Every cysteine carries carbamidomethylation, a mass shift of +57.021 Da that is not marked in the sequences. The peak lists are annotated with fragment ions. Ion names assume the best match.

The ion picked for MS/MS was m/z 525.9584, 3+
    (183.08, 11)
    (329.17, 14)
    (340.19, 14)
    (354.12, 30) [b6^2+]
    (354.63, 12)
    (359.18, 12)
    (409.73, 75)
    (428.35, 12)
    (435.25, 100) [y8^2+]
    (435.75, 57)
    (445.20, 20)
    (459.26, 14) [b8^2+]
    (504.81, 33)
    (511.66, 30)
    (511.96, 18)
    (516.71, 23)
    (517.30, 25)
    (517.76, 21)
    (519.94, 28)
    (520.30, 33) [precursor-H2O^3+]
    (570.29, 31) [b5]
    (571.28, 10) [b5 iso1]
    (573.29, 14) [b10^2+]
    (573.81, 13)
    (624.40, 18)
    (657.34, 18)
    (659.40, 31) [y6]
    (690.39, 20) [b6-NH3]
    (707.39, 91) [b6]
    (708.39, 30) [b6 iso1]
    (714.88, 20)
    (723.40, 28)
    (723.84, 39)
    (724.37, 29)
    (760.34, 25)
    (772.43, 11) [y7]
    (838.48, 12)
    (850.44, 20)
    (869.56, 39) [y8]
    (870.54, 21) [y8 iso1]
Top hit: [+43.0058]-RLGAEHPIEVVGQK (prob. 35%)

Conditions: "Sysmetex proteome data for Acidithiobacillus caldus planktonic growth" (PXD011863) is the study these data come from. Sampled organism(s): Acidithiobacillus caldus. The sample: material: planktonic cells. Proteins were subjected to digestion with trypsin. Acquired on LTQ Orbitrap Elite. Fragments were measured at unit resolution, so match them within 0.5 m/z.